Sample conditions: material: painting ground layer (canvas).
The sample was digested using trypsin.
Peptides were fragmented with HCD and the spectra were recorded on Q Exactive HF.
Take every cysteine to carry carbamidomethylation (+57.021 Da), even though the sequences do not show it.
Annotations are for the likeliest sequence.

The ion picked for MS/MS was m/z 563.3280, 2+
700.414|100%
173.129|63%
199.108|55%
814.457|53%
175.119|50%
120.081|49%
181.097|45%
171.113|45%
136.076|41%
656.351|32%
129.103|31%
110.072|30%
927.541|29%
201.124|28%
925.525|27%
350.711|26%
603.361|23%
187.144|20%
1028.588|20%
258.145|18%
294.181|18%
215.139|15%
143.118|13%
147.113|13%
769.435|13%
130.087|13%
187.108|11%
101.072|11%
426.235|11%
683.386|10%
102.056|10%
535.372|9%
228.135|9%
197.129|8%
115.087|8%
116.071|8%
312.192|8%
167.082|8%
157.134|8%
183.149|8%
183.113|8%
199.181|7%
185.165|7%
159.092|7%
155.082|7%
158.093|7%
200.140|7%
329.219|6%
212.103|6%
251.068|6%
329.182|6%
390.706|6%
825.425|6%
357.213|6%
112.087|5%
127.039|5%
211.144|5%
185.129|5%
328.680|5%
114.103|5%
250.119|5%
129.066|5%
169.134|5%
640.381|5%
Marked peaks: y1 +R (175.119); y5 (603.361); y6 +P (700.414); y6++ (350.711); y7 +N (814.457); y8 +I (927.541); y9 +T (1028.588); b2 +PT (199.108); b3 +I (312.192); b4 +N (426.235); y1-NH3 (158.093); y6-NH3 (683.386); b2-H2O (181.097); b3-H2O (294.181); a2 (171.113); internal LA-CO (157.134); internal LA (185.129); internal TI-CO (187.144); internal TI-H2O (197.129); internal IN-CO (200.140); internal NP (212.103); internal TI (215.139); internal IN (228.135); internal TIN (329.182); immonium R-NH3 (112.087); immonium F (120.081)
Putative peptide: PTINPPFLAR, near certain
Modifications: none; Formula: C53H84N14O13; Theoretical neutral mass: 1124.6342 Da; Error: +6.4 ppm; Explained intensity: 56%; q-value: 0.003; Order not fixed by the main ion series: P6-A9